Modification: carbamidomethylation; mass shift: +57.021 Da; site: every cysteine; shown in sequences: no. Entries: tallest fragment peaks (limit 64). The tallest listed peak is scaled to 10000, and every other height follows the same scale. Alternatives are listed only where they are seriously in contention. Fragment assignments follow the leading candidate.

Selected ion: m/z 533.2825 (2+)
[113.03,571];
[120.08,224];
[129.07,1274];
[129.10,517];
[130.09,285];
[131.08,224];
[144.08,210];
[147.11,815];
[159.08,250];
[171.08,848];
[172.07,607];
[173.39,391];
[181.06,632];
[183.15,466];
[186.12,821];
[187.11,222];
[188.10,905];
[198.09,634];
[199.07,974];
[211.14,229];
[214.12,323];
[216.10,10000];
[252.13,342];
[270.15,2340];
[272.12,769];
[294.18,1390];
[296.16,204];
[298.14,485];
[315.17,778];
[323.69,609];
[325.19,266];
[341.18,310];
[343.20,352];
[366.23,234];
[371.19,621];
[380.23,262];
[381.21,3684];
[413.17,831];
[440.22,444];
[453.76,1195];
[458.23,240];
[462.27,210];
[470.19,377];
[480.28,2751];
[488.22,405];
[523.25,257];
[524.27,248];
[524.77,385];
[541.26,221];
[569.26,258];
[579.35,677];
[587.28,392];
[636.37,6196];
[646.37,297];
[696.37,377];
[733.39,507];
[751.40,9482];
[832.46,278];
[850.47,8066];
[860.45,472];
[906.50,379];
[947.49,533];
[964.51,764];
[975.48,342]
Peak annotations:
* 147.11 = y1
* 294.18 = y2
* 381.21 = y3
* 480.28 = y4
* 579.35 = y5
* 636.37 = y6
* 751.40 = y7
* 850.47 = y8
* 964.51 = y9
* 216.10 = b2
* 315.17 = b3
* 129.10 = y1-18
* 130.09 = y1-17
* 462.27 = y4-18
* 733.39 = y7-18
* 832.46 = y8-18
* 947.49 = y9-17
* 198.09 = b2-18
* 199.07 = b2-17
* 298.14 = b3-17
* 413.17 = b4-17
* 470.19 = b5-17
* 569.26 = b6-17
* 188.10 = a2
* 524.27 = precursor-18^2
* 524.77 = precursor-17^2
* 186.12 = internal-NV-28
* 187.11 = internal-VS
* 214.12 = internal-NV
* 272.12 = internal-VDG
* 343.20 = internal-GVVS
* 371.19 = internal-VDGV
* 120.08 = imm F
Best candidate: TNVDGVVSFK [0.99]
Modified residues: none; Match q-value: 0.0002; From protein: Glycosyltransferase RgtA/B/C/D-like domain-containing protein (FEAC_29130, A0A0D8FQC8); Observed mass: 1064.550 Da; Order not fixed by the main ion series: none

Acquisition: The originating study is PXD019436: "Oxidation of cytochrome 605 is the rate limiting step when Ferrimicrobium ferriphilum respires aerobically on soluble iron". Species of origin: Ferrimicrobium acidiphilum DSM 19497. Sample conditions: run type: fraction series; strain: DSM 19497; material: cells; fraction: basic reverse phase fraction 07. The peptides come from proteins digested with trypsin. MS2 spectra: HCD, acquired on Orbitrap Fusion.